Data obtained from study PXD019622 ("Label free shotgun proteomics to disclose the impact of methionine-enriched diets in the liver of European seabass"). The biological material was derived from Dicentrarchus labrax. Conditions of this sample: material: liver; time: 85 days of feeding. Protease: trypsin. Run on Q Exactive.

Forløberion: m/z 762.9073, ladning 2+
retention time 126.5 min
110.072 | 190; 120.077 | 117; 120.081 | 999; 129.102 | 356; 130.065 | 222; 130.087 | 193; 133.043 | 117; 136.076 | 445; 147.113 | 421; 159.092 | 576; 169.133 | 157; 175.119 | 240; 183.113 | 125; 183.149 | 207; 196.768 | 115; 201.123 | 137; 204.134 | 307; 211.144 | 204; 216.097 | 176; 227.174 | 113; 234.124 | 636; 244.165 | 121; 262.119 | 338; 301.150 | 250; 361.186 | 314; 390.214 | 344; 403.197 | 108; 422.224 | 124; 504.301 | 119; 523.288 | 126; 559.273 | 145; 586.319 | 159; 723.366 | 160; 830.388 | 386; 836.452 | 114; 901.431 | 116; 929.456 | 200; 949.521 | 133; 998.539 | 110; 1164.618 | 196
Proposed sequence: NFVSQLIAENVYK
Assignment confidence: 0.99
Modified residues: none
Cleavages seen: 6 of 12
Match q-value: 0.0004
Species: Dicentrarchus labrax
Measured neutral mass: 1523.800 Da
Residues the ladder does not order: N1-F2, S4-L6, A8-E9, N10-Y12
Assignments:
mz,ion
147.113,y1
523.288,y4
723.366,y6
836.452,y7
1164.618,y10
262.119,b2
361.186,b3
129.102,y1-H2O
130.087,y1-NH3
234.124,a2
216.097,SQ internal
227.174,LI internal
120.081,Imm-F
136.076,Imm-Y